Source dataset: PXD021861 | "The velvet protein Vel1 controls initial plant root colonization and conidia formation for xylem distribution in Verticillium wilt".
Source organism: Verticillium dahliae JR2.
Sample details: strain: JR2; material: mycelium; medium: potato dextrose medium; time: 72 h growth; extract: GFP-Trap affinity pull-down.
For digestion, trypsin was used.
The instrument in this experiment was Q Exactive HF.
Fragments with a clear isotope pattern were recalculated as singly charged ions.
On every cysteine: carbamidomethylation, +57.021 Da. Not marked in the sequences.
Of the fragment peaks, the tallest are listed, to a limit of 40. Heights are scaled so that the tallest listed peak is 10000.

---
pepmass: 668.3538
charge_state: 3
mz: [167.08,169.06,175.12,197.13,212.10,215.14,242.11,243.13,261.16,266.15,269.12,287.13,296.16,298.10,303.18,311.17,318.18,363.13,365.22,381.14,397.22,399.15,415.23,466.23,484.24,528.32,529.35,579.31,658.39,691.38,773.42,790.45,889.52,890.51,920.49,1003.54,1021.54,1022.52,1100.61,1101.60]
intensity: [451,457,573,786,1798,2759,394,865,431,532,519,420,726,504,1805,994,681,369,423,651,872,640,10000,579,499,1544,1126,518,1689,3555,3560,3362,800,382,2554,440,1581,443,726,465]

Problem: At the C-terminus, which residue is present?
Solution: Lysine (K)

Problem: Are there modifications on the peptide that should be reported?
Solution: No modification to report.

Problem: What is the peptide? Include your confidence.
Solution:
  EIASTLSSNPNVVYLPGGGK | 99%

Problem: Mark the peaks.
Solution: 212.10 -> internal NP; 215.14 -> a2; 243.13 -> b2; 261.16 -> y3; 269.12 -> internal PGGG; 296.16 -> b3-H2O; 311.17 -> internal PNV; 318.18 -> y4; 415.23 -> y5; 484.24 -> b5-H2O; 528.32 -> y6; 691.38 -> y7; 773.42 -> y8-NH3; 790.45 -> y8; 889.52 -> y9; 1100.61 -> y11

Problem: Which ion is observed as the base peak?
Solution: At m/z 415.23: y5, corresponding to the last 5 residues (PGGGK), charge 1+.

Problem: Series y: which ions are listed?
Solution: y3, y4, y5, y6, y7, y8, y9 and y11.

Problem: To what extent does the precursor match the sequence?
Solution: The error is +1.2 ppm, given a calculated m/z of 668.3530.

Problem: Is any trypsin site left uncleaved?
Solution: Count: 0.